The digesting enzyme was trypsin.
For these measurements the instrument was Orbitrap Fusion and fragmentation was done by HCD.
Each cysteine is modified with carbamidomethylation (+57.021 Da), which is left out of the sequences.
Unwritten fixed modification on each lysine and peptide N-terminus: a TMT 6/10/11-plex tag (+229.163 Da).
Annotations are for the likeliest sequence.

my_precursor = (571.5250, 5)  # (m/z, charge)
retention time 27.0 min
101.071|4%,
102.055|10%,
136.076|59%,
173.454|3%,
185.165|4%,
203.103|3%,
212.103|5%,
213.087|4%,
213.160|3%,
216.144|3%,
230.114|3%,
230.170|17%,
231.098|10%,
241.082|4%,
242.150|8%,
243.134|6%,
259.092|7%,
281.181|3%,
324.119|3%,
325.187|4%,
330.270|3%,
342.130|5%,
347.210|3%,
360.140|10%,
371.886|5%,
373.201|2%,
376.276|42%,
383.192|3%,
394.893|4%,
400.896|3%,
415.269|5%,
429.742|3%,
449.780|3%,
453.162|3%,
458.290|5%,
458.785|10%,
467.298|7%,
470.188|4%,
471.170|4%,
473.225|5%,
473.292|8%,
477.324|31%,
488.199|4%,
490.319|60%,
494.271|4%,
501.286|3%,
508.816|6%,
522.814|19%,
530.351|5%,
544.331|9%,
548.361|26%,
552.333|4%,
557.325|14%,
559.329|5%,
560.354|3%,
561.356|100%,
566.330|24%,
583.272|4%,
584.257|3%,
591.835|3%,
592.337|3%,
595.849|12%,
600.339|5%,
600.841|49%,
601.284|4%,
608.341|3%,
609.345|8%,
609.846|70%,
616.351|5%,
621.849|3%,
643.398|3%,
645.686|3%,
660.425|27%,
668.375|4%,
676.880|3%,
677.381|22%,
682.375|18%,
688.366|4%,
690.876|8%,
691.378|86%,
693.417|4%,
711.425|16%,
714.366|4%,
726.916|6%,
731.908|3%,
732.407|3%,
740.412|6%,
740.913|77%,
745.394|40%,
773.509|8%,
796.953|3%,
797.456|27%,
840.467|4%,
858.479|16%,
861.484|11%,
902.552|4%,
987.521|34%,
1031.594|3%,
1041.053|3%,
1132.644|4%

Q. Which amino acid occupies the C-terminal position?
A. K = lysine.

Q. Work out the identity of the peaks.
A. Imm-Q at 101.071; Imm-E at 102.055; Imm-Y at 136.076; VL-CO internal at 185.165; TE-CO internal at 203.103; QT-H2O internal at 212.103; TE-H2O internal at 213.087; VL internal at 213.160; QT internal at 230.114; tag ion at 230.170; TE internal at 231.098; EE-H2O internal at 241.082; LQ internal at 242.150; EL internal at 243.134; EE internal at 259.092; y(3)++ at 281.181; TEE-H2O internal at 342.130; TEE internal at 360.140; y(1) at 376.276; b(4)++ at 415.269; b(5)-H2O++ at 449.780; b(5)++ at 458.785; TEEL internal at 473.225; y(2)-NH3 at 473.292; QTEE internal at 488.199; y(2) at 490.319; b(6)++ at 522.814; y(3)-NH3 at 544.331; b(7)-H2O++ at 557.325; y(3) at 561.356; b(7)++ at 566.330; b(8)-H2O++ at 600.841; b(8)++ at 609.846; y(9)-H2O++ at 621.849; y(4)-NH3 at 643.398; y(4) at 660.425; b(9)-H2O++ at 682.375; b(9)++ at 691.378; b(10)-H2O++ at 731.908; b(10)-H2O++ 13C at 732.407; b(10)++ at 740.913; y(5) at 773.509; b(11)++ at 797.456; b(12)++ at 861.484; y(6) at 902.552; y(7) at 1031.594; b(15)++ at 1041.053; y(8) at 1132.644

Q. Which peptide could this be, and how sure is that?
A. KQGGSQSSYVLQTEELVANK
Estimated confidence: 99%
Alternatives: none close

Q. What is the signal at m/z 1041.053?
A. That peak, m/z 1041.053, is b(15)++: the first 15 residues (KQGGSQSSYVLQTEE), charge 2+.

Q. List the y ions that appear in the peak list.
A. y1, y2, y3, y4, y5, y6, y7 and y8.